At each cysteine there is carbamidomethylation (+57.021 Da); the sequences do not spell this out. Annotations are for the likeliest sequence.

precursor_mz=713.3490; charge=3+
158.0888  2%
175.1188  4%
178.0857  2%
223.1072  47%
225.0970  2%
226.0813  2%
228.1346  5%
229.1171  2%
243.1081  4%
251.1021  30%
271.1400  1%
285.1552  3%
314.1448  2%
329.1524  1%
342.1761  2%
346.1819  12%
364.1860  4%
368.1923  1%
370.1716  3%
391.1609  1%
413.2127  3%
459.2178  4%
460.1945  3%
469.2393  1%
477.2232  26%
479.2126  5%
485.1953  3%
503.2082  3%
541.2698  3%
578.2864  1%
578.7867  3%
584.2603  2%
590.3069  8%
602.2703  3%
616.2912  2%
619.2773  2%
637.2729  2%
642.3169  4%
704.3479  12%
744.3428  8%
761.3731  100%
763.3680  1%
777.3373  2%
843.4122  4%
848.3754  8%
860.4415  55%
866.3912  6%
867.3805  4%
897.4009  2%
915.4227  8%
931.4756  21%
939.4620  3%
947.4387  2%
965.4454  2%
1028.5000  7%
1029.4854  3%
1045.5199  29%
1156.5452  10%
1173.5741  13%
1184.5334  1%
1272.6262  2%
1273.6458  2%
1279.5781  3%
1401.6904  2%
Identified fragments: 175.1188 = y1, 346.1819 = y3, 477.2232 = y4, 590.3069 = y5, 704.3479 = y6, 761.3731 = y7, 860.4415 = y8, 931.4756 = y9, 1045.5199 = y10, 1173.5741 = y11, 251.1021 = b2, 364.1860 = b3, 479.2126 = b4, 637.2729 = b6, 866.3912 = b9, 965.4454 = b10, 329.1524 = y3-NH3, 460.1945 = y4-NH3, 744.3428 = y7-NH3, 843.4122 = y8-NH3, 1028.5000 = y10-NH3, 1156.5452 = y11-NH3, 578.7867 = y11-NH3^2, 619.2773 = b6-H2O, 777.3373 = b8-H2O, 848.3754 = b9-H2O, 947.4387 = b10-H2O, 223.1072 = a2, 228.1346 = internal-VQ, 229.1171 = internal-ID, 243.1081 = internal-QN, 271.1400 = internal-VGN, 285.1552 = internal-NAV, 314.1448 = internal-QNA, 342.1761 = internal-VQN, 413.2127 = internal-AVQN
Possible peptides:
1. SYIDSATGAVQNAVGNIMGNR (prob. 0.99)
Modifications: none; Calculated mass: 2137.0222 Da; Precursor error: +1.4 ppm; Share of listed intensity explained: 86%; Cleavages seen: 15 of 20; Source protein: CsbD-like domain-containing protein (SMACR_07519, A0A8S8ZYG0); Protein's organism: Sordaria macrospora

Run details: The sample originates from Sordaria macrospora. Digestion: trypsin.